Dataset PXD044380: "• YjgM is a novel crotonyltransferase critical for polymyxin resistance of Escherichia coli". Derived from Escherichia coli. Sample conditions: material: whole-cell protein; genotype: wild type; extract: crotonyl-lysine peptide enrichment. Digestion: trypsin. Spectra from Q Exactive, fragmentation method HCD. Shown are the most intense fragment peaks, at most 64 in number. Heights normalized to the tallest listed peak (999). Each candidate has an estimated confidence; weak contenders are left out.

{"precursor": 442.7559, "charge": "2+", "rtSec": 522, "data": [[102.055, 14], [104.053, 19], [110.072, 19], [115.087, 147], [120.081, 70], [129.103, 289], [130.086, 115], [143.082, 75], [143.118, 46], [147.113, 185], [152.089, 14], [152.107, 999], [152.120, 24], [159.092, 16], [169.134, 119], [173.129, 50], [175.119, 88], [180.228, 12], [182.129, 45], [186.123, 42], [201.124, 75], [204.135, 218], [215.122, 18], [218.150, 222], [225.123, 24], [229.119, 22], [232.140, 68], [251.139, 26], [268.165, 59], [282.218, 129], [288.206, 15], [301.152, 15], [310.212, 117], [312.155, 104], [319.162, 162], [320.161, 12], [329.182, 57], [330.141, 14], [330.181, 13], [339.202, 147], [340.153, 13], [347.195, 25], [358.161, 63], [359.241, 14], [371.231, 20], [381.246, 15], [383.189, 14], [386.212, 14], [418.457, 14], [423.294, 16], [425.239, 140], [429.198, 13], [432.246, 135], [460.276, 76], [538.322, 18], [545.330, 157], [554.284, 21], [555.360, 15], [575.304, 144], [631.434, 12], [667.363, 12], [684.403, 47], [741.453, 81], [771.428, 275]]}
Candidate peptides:
- IK[Crotonyl]DIEAK - 90%
Molecular formula: C40H69N9O13; Monoisotopic mass: 883.5015 Da; Explained intensity: 38%; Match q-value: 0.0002; Source protein: Transcription elongation factor GreA (greA, P0A6W7); Measured neutral mass: 883.497 Da; Residues whose order the peaks leave open: none
Fragment annotation: 129.103 y1-H2O; 771.428 y6; 218.150 y2; 147.113 y1; 575.304 y5; 425.239 b3; 282.218 a2; 310.212 b2; 130.086 y1-NH3; 460.276 y4; 201.124 y2-NH3; 358.161 internal DIE; 329.182 y3-H2O; 347.195 y3; 554.284 internal K[Crotonyl]DIE; 538.322 b4; 386.212 y6^2+; 102.055 imm(E); 340.153 internal DIE-H2O; 429.198 internal DIEA; 667.363 b5